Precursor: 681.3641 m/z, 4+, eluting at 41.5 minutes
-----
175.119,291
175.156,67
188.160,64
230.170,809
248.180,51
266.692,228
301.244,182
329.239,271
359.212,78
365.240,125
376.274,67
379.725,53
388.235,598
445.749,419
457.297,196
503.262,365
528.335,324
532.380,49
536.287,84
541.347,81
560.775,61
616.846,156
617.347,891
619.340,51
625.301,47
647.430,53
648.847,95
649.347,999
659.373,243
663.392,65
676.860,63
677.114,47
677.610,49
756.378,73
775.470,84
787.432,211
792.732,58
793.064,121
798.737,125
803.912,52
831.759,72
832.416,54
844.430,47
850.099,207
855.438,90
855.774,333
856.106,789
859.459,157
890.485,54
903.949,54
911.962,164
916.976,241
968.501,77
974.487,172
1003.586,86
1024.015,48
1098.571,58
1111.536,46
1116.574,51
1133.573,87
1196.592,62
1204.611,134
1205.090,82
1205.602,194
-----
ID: [TMT6plex]-VQAMQISEK[TMT6plex]EDDDNEK[TMT6plex]R
Assignment confidence: 99%
Runners-up: none
Elemental formula: C105[13C]12H195N28[15N]3O40S
Precursor error: +2.2 ppm
Precursor neutral mass: 2721.427 Da
Fragment annotation:
  175.119 y1
  230.170 cleaved tag
  266.692 y2++
  301.244 a1
  329.239 b1
  379.725 y4-NH3++
  388.235 y4++
  445.749 y5++
  457.297 b2
  503.262 y6++
  528.335 b3
  532.380 y2
  536.287 y9+++
  560.775 y7++
  625.301 y8++
  659.373 b4
  676.860 prec-H2O++++
  677.114 prec-H2O++++ isotope
  775.470 y4
  787.432 b5
  798.737 y16+++
  859.459 b11++
  890.485 y5
  911.962 y11++
  916.976 b12++
  968.501 y12++
  974.487 b13++
  1024.015 y13-NH3++
  1098.571 b8-H2O
  1133.573 y15++

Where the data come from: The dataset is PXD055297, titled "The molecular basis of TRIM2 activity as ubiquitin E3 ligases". Species listed for the study: Homo sapiens and Mus musculus. Sample conditions: method: TMT isobaric labelling, high pH reversed-phase fractionation, nanoLC-MS/MS DDA; fraction: fraction 11. Proteins were proteolysed with trypsin. Fragmentation by HCD.